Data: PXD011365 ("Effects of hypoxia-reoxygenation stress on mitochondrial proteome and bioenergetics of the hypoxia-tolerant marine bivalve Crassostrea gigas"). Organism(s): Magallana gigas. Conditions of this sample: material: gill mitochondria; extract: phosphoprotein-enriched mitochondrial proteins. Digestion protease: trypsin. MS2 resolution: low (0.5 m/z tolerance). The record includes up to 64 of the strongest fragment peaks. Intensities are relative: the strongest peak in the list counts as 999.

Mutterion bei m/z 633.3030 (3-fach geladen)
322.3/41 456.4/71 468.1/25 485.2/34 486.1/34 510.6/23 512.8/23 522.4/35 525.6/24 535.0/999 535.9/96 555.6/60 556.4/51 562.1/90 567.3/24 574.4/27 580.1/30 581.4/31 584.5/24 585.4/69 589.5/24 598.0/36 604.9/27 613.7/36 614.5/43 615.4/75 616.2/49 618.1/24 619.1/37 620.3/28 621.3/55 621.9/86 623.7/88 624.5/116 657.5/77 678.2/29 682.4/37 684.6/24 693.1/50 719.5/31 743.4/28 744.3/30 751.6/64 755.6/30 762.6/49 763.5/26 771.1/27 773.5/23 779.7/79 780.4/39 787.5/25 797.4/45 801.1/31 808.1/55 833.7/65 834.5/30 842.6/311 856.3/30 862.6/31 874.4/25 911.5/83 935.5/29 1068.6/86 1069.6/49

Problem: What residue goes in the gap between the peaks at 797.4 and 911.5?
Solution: The gap equals 114.1 and corresponds to asparagine (N), which has a residue mass of 114.0.

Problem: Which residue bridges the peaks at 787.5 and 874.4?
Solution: A gap of 86.9 fits serine (S), residue mass 87.0.

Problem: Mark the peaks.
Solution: y2 = 322.3; y4 = 522.4; y5 = 682.4; y6 = 797.4; y7 = 911.5; y13^2+ = 743.4; y15^2+ = 842.6; b6 = 585.4; b8 = 787.5; b9 = 874.4

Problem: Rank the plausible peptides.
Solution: LTPTTASDSINDC(cam)SIFR, 0.99

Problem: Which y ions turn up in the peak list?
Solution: y2, y4, y5, y6, y7, y13 and y15.

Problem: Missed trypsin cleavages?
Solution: No.

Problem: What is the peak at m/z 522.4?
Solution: For m/z 522.4, the assignment is y4: the last 4 residues (SIFR), charge 1+.